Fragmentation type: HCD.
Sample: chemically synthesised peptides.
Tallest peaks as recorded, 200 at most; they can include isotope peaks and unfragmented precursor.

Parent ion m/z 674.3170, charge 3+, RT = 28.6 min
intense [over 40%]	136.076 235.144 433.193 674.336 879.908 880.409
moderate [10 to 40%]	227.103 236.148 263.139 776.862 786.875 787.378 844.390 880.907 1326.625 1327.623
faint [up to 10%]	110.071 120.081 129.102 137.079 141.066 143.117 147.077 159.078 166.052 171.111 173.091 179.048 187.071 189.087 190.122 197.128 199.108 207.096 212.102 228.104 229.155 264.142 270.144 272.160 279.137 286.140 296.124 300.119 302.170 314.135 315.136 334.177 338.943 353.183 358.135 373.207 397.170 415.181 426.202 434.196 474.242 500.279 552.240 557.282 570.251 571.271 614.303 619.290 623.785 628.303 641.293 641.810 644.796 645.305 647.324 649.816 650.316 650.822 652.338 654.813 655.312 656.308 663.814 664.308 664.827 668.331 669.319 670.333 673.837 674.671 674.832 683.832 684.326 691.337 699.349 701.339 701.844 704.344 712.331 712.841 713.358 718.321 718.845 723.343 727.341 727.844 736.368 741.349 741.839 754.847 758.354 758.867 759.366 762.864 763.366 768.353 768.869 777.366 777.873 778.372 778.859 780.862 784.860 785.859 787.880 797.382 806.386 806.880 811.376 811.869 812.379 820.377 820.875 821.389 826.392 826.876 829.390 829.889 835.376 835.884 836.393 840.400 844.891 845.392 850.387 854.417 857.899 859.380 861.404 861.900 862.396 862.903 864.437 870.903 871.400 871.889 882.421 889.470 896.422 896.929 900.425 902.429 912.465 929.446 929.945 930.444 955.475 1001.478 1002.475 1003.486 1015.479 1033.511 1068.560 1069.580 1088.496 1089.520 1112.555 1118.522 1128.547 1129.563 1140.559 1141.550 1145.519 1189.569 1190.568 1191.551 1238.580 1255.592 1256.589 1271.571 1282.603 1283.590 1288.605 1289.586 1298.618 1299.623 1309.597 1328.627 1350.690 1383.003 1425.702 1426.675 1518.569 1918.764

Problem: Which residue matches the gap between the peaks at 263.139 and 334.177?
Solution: The residue matching the gap of 71.038 is alanine (A), residue mass 71.037.

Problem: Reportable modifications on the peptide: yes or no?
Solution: Yes, record carbamidomethylation on C8.

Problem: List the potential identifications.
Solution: YVADGNLC[Carbamidomethyl]LRTSTHPEST
Estimated probability: 99%

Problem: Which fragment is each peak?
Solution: a2 at 235.144, y16(2+) at 879.908, Y immonium at 136.076, y16(2+)+i at 880.409, y4 at 433.193, b2 at 263.139, y16(2+)+2i at 880.907, y14(2+) at 786.875, internal PE at 227.103, y14(2+)+i at 787.378, a2+i at 236.148, y15(2+) at 844.390, y16-NH3(2+) at 871.400, y15(2+)+i at 844.891, y4+i at 434.196, internal PES at 314.135, H immonium at 110.071, y17(2+)+i at 929.945, y17(2+) at 929.446, y4-H2O at 415.181, internal PE-CO at 199.108, y14(2+)+2i at 787.880, y16-H2O(2+) at 870.903, Y immonium+i at 137.079, y11 at 1288.605, y5 at 570.251, y17(2+)+2i at 930.444, b2+i at 264.142, b3 at 334.177, y5-H2O at 552.240, y12(2+) at 701.339, y9 at 1015.479, y15(2+)+2i at 845.392, internal ADGN at 358.135, y12(2+)+i at 701.844, y15-H2O(2+)+i at 835.884, internal AD at 187.071, y15-H2O(2+) at 835.376, internal VA-CO at 143.117, y2 at 207.096, internal PE+i at 228.104, internal PES-H2O at 296.124, y8 at 859.380, y2-H2O at 189.087, y11(2+) at 644.796, internal PES+i at 315.136, internal VAD at 286.140, internal AD-CO at 159.078, y11-NH3 at 1271.571, y15-H2O(2+)+2i at 836.393, internal VA at 171.111

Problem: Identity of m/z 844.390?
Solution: That peak, m/z 844.390, is y15(2+): the last 15 residues (DGNLCLRTSTHPEST), charge 2+.